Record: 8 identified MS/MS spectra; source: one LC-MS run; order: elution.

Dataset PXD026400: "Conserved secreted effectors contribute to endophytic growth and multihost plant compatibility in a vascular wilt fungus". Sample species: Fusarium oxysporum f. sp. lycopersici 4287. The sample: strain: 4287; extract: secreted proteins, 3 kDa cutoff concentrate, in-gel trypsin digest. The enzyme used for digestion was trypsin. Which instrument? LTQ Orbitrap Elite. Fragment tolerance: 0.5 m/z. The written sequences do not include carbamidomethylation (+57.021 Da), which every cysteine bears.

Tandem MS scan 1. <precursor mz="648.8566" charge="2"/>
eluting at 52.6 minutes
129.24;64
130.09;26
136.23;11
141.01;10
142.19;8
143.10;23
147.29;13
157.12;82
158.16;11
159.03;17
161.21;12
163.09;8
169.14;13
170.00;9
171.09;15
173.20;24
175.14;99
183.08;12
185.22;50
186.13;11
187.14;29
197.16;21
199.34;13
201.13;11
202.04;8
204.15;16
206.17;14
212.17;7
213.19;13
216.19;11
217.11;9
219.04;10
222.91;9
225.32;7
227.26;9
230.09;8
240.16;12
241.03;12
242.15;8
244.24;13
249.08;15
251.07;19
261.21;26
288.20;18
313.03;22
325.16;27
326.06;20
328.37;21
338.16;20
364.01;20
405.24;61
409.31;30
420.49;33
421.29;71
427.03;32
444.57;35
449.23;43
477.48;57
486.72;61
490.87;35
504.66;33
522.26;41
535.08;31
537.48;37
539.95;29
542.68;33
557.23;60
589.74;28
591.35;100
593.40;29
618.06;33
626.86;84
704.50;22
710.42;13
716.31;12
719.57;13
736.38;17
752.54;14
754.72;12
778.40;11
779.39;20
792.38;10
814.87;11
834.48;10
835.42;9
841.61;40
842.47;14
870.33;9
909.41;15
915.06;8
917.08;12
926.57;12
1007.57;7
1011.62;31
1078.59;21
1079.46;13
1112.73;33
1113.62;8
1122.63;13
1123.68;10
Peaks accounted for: 147.29 y1 +K, 204.15 y2 +G, 261.21 y3 +G, 405.24 y5 +GS, 591.35 y6 +W, 704.50 y7 +I, 841.61 y8 +H, 421.29 y8 2+, 1011.62 y10 +GI, 1112.73 y11 +T, 185.22 b2 +AL, 593.40 b6, 129.24 y1-H2O, 187.14 y2-NH3, 244.24 y3-NH3, 325.16 b4-H2O, 157.12 a2, 159.03 Imm-W, 842.47 y8 13C, 1113.62 y11 13C
First choice: ALTGIHIWGSGGK
Probability: 99%
Precursor mass error: +0.0 ppm
Matched intensity: 31%
Source protein: Carboxypeptidase A4 (FOXG_13348, A0A0J9VV65)
Protein's organism: Fusarium oxysporum

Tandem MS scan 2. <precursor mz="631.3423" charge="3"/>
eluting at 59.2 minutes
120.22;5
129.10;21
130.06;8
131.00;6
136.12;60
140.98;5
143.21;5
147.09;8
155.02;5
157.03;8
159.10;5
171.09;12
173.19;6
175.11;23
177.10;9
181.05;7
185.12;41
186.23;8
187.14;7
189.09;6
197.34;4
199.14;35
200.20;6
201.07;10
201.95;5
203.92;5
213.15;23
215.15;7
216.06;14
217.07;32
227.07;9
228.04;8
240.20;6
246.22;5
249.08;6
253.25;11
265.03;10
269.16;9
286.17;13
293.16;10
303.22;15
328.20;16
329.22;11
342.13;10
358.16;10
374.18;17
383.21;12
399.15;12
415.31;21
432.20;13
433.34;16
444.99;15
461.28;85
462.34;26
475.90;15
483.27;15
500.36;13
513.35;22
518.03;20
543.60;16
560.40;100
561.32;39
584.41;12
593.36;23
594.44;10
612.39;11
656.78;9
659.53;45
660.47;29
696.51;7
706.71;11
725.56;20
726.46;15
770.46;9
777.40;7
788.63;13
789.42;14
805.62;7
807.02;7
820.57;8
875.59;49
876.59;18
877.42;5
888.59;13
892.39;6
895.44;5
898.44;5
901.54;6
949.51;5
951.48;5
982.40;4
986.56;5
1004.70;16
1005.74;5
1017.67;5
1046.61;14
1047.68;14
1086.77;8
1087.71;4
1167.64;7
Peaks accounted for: 175.11 y1 +R, 303.22 y2 +Q, 374.18 y3 +A, 461.28 y4 +S, 560.40 y5 +V, 659.53 y6 +V, 788.63 y7 +E, 875.59 y8 +S, 1004.70 y9 +E, 1167.64 y10 +Y, 213.15 b2 +VL, 513.35 b5 +GKD, 612.39 b6 +V, 725.56 b7 +L, 888.59 b8 +Y, 444.99 b8 2+, 1017.67 b9 +E, 286.17 y2-NH3, 770.46 y7-H2O, 986.56 y9-H2O, 500.36 b9-H2O 2+, 185.12 a2, 584.41 y10 2+ or a6, 136.12 Imm-Y, 462.34 y4 13C, 561.32 y5 13C, 876.59 y8 13C, 1005.74 y9 13C
First choice: VLGKDVLYESEVVSAQR
Probability: 99%
Precursor mass error: -0.0 ppm
Matched intensity: 49%
Source protein: Amine oxidase domain-containing protein (FOXG_10940, A0A0J9WQI0)
Protein's organism: Fusarium oxysporum

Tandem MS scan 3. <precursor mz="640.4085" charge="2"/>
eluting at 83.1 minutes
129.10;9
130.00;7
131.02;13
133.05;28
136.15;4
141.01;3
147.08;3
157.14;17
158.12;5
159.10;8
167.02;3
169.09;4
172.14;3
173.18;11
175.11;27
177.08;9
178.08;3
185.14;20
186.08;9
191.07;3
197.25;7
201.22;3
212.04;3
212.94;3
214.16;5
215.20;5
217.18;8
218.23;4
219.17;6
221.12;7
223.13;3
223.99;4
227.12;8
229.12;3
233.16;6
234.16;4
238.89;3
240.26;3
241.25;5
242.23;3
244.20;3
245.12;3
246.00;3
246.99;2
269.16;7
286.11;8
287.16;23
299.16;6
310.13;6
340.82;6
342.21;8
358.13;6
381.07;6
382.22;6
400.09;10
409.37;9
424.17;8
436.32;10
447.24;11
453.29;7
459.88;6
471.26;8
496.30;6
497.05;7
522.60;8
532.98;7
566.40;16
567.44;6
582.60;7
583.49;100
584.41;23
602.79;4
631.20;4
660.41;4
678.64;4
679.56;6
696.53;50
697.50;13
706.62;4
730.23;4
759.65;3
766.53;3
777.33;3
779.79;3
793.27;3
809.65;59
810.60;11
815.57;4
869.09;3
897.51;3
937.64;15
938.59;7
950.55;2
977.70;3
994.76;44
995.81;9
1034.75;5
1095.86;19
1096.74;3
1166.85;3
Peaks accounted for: 175.11 y1 +R, 583.49 y5, 696.53 y6 +I, 809.65 y7 +I, 937.64 y8 +Q, 994.76 y9 +G, 1095.86 y10 +T, 1166.85 y11 +A, 185.14 b2 +LA, 286.11 b3 +T, 471.26 b5 +GQ, 697.50 b7 +II, 977.70 y9-NH3, 453.29 b5-H2O, 766.53 a8, 157.14 y1-H2O or a2, 566.40 b6-H2O or y5-NH3, 810.60 y7 13C, 938.59 y8 13C, 995.81 y9 13C, 1096.74 y10 13C
First choice: LATGQIIPVLVR
Probability: 99%
Precursor mass error: +0.1 ppm
Matched intensity: 48%
Source protein: Phosphomutase PMU1 (FOXG_13658, A0A0J9VVZ8)
Protein's organism: Fusarium oxysporum

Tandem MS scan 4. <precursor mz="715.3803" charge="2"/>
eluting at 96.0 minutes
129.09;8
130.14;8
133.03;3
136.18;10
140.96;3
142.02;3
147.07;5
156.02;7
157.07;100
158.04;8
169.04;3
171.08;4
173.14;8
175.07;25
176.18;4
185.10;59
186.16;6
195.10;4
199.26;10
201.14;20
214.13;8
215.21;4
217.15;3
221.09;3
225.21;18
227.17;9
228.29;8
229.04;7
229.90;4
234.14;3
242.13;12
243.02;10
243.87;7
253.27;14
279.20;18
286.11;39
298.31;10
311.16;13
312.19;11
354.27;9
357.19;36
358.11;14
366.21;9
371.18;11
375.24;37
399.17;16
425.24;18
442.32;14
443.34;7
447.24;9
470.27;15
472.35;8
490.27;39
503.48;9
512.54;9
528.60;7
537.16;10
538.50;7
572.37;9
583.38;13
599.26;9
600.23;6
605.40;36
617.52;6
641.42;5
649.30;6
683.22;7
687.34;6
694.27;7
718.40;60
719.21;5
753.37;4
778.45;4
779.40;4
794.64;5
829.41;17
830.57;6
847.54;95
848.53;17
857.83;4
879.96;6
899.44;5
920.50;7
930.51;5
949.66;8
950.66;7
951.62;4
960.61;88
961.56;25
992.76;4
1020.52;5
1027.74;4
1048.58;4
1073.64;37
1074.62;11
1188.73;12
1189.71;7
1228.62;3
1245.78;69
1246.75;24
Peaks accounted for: 175.07 y1 +R, 375.24 y3 +TV, 490.27 y4 +D, 605.40 y5 +D, 718.40 y6 +L, 847.54 y7 +E, 960.61 y8 +L, 1073.64 y9 +L, 1188.73 y10 +D, 1245.78 y11 +G, 185.10 b2 +AL, 242.13 b3 +G, 357.19 b4 +D, 470.27 b5 +L, 583.38 b6 +L, 829.41 y7-H2O, 1228.62 y11-NH3, 157.07 a2, 214.13 a3, 442.32 a5, 719.21 y6 13C, 830.57 y7-H2O 13C, 848.53 y7 13C, 961.56 y8 13C, 1074.62 y9 13C, 1189.71 y10 13C, 1246.75 y11 13C
First choice: ALGDLLELDDTVR
Probability: 99%
Precursor mass error: +0.0 ppm
Matched intensity: 60%
Source protein: alkaline phosphatase (FOXG_01527, A0A0J9WH67)
Protein's organism: Fusarium oxysporum

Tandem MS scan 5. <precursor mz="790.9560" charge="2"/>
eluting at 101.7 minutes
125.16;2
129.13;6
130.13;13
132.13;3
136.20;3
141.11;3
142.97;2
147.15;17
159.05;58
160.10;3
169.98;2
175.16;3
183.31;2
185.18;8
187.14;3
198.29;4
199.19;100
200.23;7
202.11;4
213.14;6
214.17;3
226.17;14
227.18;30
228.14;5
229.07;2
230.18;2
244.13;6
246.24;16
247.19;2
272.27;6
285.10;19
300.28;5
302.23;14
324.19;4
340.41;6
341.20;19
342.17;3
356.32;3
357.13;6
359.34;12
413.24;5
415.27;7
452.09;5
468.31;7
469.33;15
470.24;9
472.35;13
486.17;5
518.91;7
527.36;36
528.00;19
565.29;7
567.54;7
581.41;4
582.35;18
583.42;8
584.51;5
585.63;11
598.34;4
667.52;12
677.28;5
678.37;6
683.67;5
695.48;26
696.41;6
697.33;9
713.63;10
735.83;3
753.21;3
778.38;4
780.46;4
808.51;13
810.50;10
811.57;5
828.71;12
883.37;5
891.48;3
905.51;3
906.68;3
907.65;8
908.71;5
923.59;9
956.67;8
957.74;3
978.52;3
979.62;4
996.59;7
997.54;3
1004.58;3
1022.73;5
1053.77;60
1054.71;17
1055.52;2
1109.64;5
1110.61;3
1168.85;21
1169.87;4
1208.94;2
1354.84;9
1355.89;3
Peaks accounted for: 147.15 y1 +K, 246.24 y2 +V, 359.34 y3 +I, 472.35 y4 +L, 585.63 y5 +L, 713.63 y6 +Q, 828.71 y7 +D, 956.67 y8 +Q, 1053.77 y9 +P, 527.36 y9 2+, 1168.85 y10 +D, 1354.84 y11 +W, 227.18 b2 +II, 413.24 b3 +W, 996.59 b8, 1109.64 b9 +L, 129.13 y1-H2O, 130.13 y1-NH3, 341.20 y3-H2O, 567.54 y5-H2O, 810.50 y7-H2O, 978.52 b8-H2O, 979.62 b8-NH3, 199.19 a2, 159.05 Imm-W, 957.74 y8 13C, 997.54 b8 13C, 1054.71 y9 13C, 1110.61 b9 13C, 1169.87 y10 13C, 1355.89 y11 13C
First choice: IIWDPQDQLLIVK
Probability: 99%
Precursor mass error: +0.0 ppm
Matched intensity: 55%

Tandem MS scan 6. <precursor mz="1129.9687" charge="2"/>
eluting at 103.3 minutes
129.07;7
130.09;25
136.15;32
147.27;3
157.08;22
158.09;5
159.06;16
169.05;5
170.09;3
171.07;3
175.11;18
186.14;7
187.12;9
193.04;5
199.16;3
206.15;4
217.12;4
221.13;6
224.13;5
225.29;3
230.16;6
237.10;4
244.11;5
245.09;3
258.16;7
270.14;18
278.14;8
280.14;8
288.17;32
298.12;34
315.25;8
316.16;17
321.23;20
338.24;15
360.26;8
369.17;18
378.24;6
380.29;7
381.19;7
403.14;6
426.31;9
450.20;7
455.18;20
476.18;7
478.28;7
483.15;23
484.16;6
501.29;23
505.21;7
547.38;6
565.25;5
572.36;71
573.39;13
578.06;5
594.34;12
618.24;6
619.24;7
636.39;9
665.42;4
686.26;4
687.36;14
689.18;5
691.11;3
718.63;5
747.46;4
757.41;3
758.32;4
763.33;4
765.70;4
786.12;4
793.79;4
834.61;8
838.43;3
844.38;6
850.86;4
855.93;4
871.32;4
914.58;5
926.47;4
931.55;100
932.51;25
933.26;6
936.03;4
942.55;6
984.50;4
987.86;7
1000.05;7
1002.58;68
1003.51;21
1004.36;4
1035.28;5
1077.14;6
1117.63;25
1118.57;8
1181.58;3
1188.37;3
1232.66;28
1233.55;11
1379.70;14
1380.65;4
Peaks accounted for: 175.11 y1 +R, 338.24 y2 +Y, 572.36 y4 +AY, 687.36 y5 +D, 834.61 y6 +F, 931.55 y7 +P, 1002.58 y8 +A, 1117.63 y9 +D, 1232.66 y10 +D, 1379.70 y11 +F, 316.16 b2 +EW, 157.08 y1-H2O, 321.23 y2-NH3, 984.50 y8-H2O, 298.12 b2-H2O, 369.17 b3-H2O, 426.31 b4-H2O, 747.46 b7-H2O, 288.17 a2, 636.39 a6, 501.29 b5 or y3, 136.15 Imm-Y, 159.06 Imm-W, 573.39 y4 13C, 932.51 y7 13C, 1003.51 y8 13C, 1118.57 y9 13C, 1233.55 y10 13C, 1380.65 y11 13C
First choice: EWAGGYTDFDDAPFDAYYR
Probability: 99%
Precursor mass error: -0.0 ppm
Matched intensity: 61%
Source protein: Crh-like protein (FOXG_05950, A0A0J9WLB1)
Protein's organism: Fusarium oxysporum

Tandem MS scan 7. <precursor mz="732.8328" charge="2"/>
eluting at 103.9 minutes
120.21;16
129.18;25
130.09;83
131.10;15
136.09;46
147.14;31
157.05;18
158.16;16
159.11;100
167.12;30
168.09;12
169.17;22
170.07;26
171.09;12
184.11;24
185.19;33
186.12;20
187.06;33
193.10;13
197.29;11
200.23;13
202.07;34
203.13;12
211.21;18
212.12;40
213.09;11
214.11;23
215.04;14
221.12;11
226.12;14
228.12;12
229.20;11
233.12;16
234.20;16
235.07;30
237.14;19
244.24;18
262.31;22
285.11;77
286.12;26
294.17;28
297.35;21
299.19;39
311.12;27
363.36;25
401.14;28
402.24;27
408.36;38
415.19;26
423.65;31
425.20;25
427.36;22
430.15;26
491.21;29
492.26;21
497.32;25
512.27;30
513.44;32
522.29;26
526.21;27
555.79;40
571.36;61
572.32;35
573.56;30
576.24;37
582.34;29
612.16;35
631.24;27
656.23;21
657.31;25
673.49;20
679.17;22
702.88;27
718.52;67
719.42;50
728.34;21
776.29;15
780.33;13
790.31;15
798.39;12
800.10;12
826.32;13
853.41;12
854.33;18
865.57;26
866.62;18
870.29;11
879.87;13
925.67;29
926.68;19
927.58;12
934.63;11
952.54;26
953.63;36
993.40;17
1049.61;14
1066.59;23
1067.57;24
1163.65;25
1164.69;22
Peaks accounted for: 147.14 y1 +K, 294.17 y2 +F, 408.36 y3 +N, 571.36 y4 +Y, 718.52 y5 +F, 865.57 y6 +F, 952.54 y7 +S, 1066.59 y8 +N, 1163.65 y9 +P, 513.44 b4, 129.18 y1-H2O, 582.34 b5-H2O or y9 2+, 120.21 Imm-F, 136.09 Imm-Y, 866.62 y6 13C, 1164.69 y9 13C
First choice: WDPNSFFYNFK
Probability: 99%
Precursor mass error: +0.0 ppm
Matched intensity: 20%
Source protein: FAD-binding PCMH-type domain-containing protein (FOXG_04049, A0A0J9UMM2)
Protein's organism: Fusarium oxysporum

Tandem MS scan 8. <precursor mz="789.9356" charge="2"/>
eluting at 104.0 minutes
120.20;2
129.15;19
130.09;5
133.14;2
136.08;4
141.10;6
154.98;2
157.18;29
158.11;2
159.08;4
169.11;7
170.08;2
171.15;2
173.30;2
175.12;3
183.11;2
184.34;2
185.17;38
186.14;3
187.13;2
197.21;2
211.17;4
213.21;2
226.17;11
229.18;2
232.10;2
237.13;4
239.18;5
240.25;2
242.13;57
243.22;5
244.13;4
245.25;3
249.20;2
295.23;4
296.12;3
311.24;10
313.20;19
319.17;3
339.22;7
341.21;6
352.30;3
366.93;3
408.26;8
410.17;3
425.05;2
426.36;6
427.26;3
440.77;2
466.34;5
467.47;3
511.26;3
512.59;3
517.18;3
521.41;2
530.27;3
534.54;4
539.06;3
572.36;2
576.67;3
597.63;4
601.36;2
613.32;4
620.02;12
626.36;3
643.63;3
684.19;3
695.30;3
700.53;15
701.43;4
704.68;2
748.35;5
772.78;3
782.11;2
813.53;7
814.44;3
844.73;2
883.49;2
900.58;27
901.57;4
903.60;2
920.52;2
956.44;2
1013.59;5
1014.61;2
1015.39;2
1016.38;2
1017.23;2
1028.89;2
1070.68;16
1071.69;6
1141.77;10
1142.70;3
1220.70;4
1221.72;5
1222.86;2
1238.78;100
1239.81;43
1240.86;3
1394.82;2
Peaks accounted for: 175.12 y1 +R, 319.17 y3 +SG, 466.34 y4 +F, 613.32 y5 +F, 700.53 y6 +S, 813.53 y7 +I, 900.58 y8 +S, 1013.59 y9 +L, 1070.68 y10 +G, 1141.77 y11 +A, 1238.78 y12 +P, 620.02 y12 2+, 1394.82 y14 +GV, 185.17 b2 +AI, 242.13 b3 +G, 341.21 b4 +V, 883.49 y8-NH3, 1220.70 y12-H2O, 1221.72 y12-NH3, 313.20 a4, 157.18 y1-H2O or a2, 120.20 Imm-F, 701.43 y6 13C, 814.44 y7 13C, 901.57 y8 13C, 1014.61 y9 13C, 1071.69 y10 13C, 1142.70 y11 13C, 1222.86 y12-NH3 13C, 1239.81 y12 13C
First choice: AIGVPAGLSISFFSGR
Probability: 99%
Precursor mass error: +0.0 ppm
Matched intensity: 64%
Source protein: alanine--glyoxylate transaminase (FOXG_12829, A0A0J9VQK9)
Protein's organism: Fusarium oxysporum